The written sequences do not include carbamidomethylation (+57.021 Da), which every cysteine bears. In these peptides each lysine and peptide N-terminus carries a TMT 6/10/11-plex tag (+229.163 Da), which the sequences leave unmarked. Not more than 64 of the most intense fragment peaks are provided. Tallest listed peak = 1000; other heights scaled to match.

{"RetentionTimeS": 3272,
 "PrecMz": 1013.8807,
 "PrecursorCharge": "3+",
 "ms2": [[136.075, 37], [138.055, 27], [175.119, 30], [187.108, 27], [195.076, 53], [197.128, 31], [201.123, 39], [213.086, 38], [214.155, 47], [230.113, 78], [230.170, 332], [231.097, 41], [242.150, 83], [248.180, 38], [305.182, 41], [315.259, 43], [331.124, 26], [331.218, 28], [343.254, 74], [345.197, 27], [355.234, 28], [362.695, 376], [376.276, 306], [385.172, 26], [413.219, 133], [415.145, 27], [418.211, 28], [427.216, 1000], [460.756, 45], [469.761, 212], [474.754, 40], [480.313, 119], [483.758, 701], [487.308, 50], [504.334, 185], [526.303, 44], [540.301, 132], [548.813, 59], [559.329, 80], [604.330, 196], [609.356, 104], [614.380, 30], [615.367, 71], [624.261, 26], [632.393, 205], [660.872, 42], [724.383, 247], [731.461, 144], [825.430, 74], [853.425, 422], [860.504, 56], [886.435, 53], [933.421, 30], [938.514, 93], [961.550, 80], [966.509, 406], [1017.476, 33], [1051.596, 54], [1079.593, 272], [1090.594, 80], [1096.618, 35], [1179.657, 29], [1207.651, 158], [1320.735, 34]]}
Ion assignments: b5++ = 427.216 | b6++ = 483.758 | b5 = 853.425 | b6 = 966.509 | b4++ = 362.695 | cleaved tag = 230.170 | y1 = 376.276 | b7 = 1079.593 | b4 = 724.383 | y3 = 632.393 | b8++ = 604.330 | y2 = 504.334 | b8 = 1207.651 | y4 = 731.461 | b7++ = 540.301 | b2 = 480.313 | b3 = 609.356 | a6 = 938.514 | internal-LQ = 242.150 | y6 = 961.550 | y7 = 1090.594 | internal-TQ = 230.113 | a5 = 825.430 | b1 = 343.254 | y3-NH3 = 615.367 | y5 = 860.504 | a7 = 1051.596 | y2-NH3 = 487.308 | internal-LQ-CO = 214.155 | a1 = 315.259 | b9++ = 660.872 | b3++ = 305.182 | internal-ET = 231.097 | b6-H2O++ = 474.754 | internal-VT = 201.123 | internal-ET-H2O = 213.086 | b9 = 1320.735 | y3-H2O = 614.380 | a8 = 1179.657 | b5-H2O++ = 418.211 | internal-LLQ = 355.234 | internal-QSD = 331.124
Assignment: LHEDELLQLVTQSDVETEVQQK
Confidence: 99%
Theoretical neutral mass: 3038.6178 Da; Precursor mass error: +0.8 ppm; Backbone bonds with an ion: 16 of 21; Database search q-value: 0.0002; Residues whose order the peaks leave open: V10-V15

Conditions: Sample from Rattus norvegicus. Sample conditions: material: whole brain. The digest was prepared with trypsin. Spectra were acquired by HCD fragmentation; the instrument was Orbitrap Fusion.